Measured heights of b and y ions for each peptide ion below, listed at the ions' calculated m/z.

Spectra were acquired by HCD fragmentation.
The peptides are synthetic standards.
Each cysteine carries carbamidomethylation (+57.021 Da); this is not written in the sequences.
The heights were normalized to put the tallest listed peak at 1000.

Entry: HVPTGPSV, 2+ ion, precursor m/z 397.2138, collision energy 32
Peak: 118.0863, Intensity: 220 [y1+]
Peak: 205.1183, Intensity: 40 [y2+]
Peak: 237.1346, Intensity: 1000 [b2+]
Peak: 302.1711, Intensity: 80 [y3+]
Peak: 359.1925, Intensity: 10 [y4+]
Peak: 435.2350, Intensity: 40 [b4+]
Peak: 492.2565, Intensity: 740 [b5+]
Peak: 676.3413, Intensity: 50 [b7+]

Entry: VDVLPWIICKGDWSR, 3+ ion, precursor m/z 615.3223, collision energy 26
Peak: 215.1026, Intensity: 140 [b2+]
Peak: 314.1711, Intensity: 270 [b3+]
Peak: 427.2551, Intensity: 40 [b4+]
Peak: 448.2303, Intensity: 30 [y3+]
Peak: 567.7899, Intensity: 20 [y9++]
Peak: 620.2787, Intensity: 20 [y5+]
Peak: 660.8295, Intensity: 40 [y10++]
Peak: 709.3559, Intensity: 1000 [y11++]
Peak: 765.8979, Intensity: 230 [y12++]
Peak: 815.4321, Intensity: 240 [y13++]
Peak: 872.9456, Intensity: 170 [y14++]
Peak: 908.4043, Intensity: 30 [y7+]
Peak: 1021.4884, Intensity: 30 [y8+]
Peak: 1134.5724, Intensity: 20 [y9+]

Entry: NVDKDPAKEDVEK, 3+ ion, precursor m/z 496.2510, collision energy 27
Peak: 147.1128, Intensity: 60 [y1+]
Peak: 214.1186, Intensity: 80 [b2+]
Peak: 276.1554, Intensity: 20 [y2+]
Peak: 329.1456, Intensity: 10 [b3+]
Peak: 374.1978, Intensity: 30 [y6++]
Peak: 375.2238, Intensity: 40 [y3+]
Peak: 457.2405, Intensity: 20 [b4+]
Peak: 458.2427, Intensity: 1000 [y8++]
Peak: 490.2508, Intensity: 30 [y4+]
Peak: 515.7562, Intensity: 30 [y9++]
Peak: 556.7646, Intensity: 20 [b10++]
Peak: 572.2675, Intensity: 330 [b5+]
Peak: 579.8037, Intensity: 70 [y10++]
Peak: 619.2933, Intensity: 60 [y5+]
Peak: 637.3171, Intensity: 490 [y11++]
Peak: 670.8201, Intensity: 10 [b12++]
Peak: 686.8514, Intensity: 60 [y12++]
Peak: 740.3574, Intensity: 20 [b7+]
Peak: 747.3883, Intensity: 50 [y6+]
Peak: 818.4254, Intensity: 20 [y7+]
Peak: 915.4782, Intensity: 40 [y8+]
Peak: 1030.5051, Intensity: 10 [y9+]

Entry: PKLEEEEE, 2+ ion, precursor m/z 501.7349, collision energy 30
Peak: 148.0604, Intensity: 1000 [y1+]
Peak: 226.1550, Intensity: 270 [b2+]
Peak: 277.1030, Intensity: 140 [y2+]
Peak: 299.1658, Intensity: 20 [b5++]
Peak: 339.2391, Intensity: 110 [b3+]
Peak: 363.6871, Intensity: 150 [b6++]
Peak: 406.1456, Intensity: 30 [y3+]
Peak: 428.2083, Intensity: 290 [b7++]
Peak: 453.2086, Intensity: 20 [y7++]
Peak: 468.2816, Intensity: 140 [b4+]
Peak: 535.1882, Intensity: 30 [y4+]
Peak: 597.3243, Intensity: 180 [b5+]
Peak: 726.3668, Intensity: 440 [b6+]
Peak: 777.3149, Intensity: 20 [y6+]
Peak: 855.4094, Intensity: 450 [b7+]
Peak: 905.4099, Intensity: 80 [y7+]

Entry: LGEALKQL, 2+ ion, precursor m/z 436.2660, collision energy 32
Peak: 132.1019, Intensity: 500 [y1+]
Peak: 171.1128, Intensity: 1000 [b2+]
Peak: 260.1605, Intensity: 359 [y2+]
Peak: 300.1554, Intensity: 308 [b3+]
Peak: 371.1925, Intensity: 731 [b4+]
Peak: 388.2554, Intensity: 949 [y3+]
Peak: 484.2766, Intensity: 51 [b5+]
Peak: 501.3395, Intensity: 308 [y4+]
Peak: 572.3766, Intensity: 359 [y5+]
Peak: 701.4192, Intensity: 141 [y6+]
Peak: 740.4301, Intensity: 295 [b7+]
Peak: 758.4407, Intensity: 744 [y7+]

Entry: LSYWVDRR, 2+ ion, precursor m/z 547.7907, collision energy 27
Peak: 175.1190, Intensity: 240 [y1+]
Peak: 201.1234, Intensity: 90 [b2+]
Peak: 331.2201, Intensity: 1000 [y2+]
Peak: 364.1867, Intensity: 70 [b3+]
Peak: 366.2010, Intensity: 60 [y5++]
Peak: 446.2470, Intensity: 30 [y3+]
Peak: 447.7327, Intensity: 180 [y6++]
Peak: 491.2487, Intensity: 160 [y7++]
Peak: 545.3154, Intensity: 50 [y4+]
Peak: 550.2660, Intensity: 110 [b4+]
Peak: 649.3344, Intensity: 40 [b5+]
Peak: 731.3947, Intensity: 30 [y5+]
Peak: 764.3614, Intensity: 210 [b6+]
Peak: 894.4581, Intensity: 10 [y6+]
Peak: 920.4625, Intensity: 60 [b7+]

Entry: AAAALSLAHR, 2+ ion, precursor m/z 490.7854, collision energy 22
Peak: 143.0815, Intensity: 230 [b2+]
Peak: 175.1190, Intensity: 160 [y1+]
Peak: 214.1186, Intensity: 400 [b3+]
Peak: 285.1557, Intensity: 430 [b4+]
Peak: 312.1779, Intensity: 170 [y2+]
Peak: 348.7112, Intensity: 40 [y6++]
Peak: 383.2150, Intensity: 270 [y3+]
Peak: 384.2298, Intensity: 280 [y7++]
Peak: 398.2398, Intensity: 300 [b5+]
Peak: 419.7483, Intensity: 970 [y8++]
Peak: 455.2669, Intensity: 240 [y9++]
Peak: 485.2718, Intensity: 110 [b6+]
Peak: 496.2990, Intensity: 240 [y4+]
Peak: 583.3311, Intensity: 1000 [y5+]
Peak: 696.4152, Intensity: 730 [y6+]
Peak: 767.4523, Intensity: 310 [y7+]
Peak: 838.4894, Intensity: 280 [y8+]

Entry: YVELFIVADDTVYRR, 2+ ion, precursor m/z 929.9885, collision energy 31
Peak: 175.1190, Intensity: 560 [y1+]
Peak: 263.1390, Intensity: 570 [b2+]
Peak: 392.1816, Intensity: 910 [b3+]
Peak: 505.2657, Intensity: 540 [b4+]
Peak: 547.7831, Intensity: 100 [y9++]
Peak: 604.3251, Intensity: 240 [y10++]
Peak: 652.3341, Intensity: 530 [b5+]
Peak: 677.8593, Intensity: 210 [y11++]
Peak: 694.3995, Intensity: 970 [y5+]
Peak: 734.4014, Intensity: 560 [y12++]
Peak: 765.4182, Intensity: 340 [b6+]
Peak: 798.9227, Intensity: 350 [y13++]
Peak: 809.4265, Intensity: 1000 [y6+]
Peak: 848.4568, Intensity: 120 [y14++]
Peak: 864.4866, Intensity: 140 [b7+]
Peak: 924.4534, Intensity: 160 [y7+]
Peak: 995.4905, Intensity: 260 [y8+]
Peak: 1050.5507, Intensity: 120 [b9+]
Peak: 1094.5588, Intensity: 260 [y9+]
Peak: 1165.5775, Intensity: 50 [b10+]
Peak: 1207.6429, Intensity: 200 [y10+]
Peak: 1354.7114, Intensity: 150 [y11+]
Peak: 1684.8582, Intensity: 50 [b14+]

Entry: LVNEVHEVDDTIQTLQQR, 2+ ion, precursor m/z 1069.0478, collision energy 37
Peak: 175.1190, Intensity: 390 [y1+]
Peak: 213.1598, Intensity: 570 [b2+]
Peak: 303.1775, Intensity: 180 [y2+]
Peak: 327.2027, Intensity: 780 [b3+]
Peak: 431.2361, Intensity: 250 [y3+]
Peak: 456.2453, Intensity: 900 [b4+]
Peak: 544.3202, Intensity: 190 [y4+]
Peak: 555.3137, Intensity: 140 [b5+]
Peak: 645.3679, Intensity: 360 [y5+]
Peak: 692.3726, Intensity: 310 [b6+]
Peak: 773.4265, Intensity: 360 [y6+]
Peak: 791.8947, Intensity: 230 [y13++]
Peak: 821.4152, Intensity: 350 [b7+]
Peak: 841.4288, Intensity: 30 [y14++]
Peak: 886.5105, Intensity: 250 [y7+]
Peak: 920.4836, Intensity: 110 [b8+]
Peak: 987.5582, Intensity: 990 [y8+]
Peak: 1035.5105, Intensity: 40 [b9+]
Peak: 1102.5851, Intensity: 730 [y9+]
Peak: 1150.5375, Intensity: 60 [b10+]
Peak: 1217.6121, Intensity: 750 [y10+]
Peak: 1251.5852, Intensity: 50 [b11+]
Peak: 1316.6804, Intensity: 1000 [y11+]
Peak: 1445.7230, Intensity: 800 [y12+]
Peak: 1582.7820, Intensity: 690 [y13+]
Peak: 1681.8503, Intensity: 100 [y14+]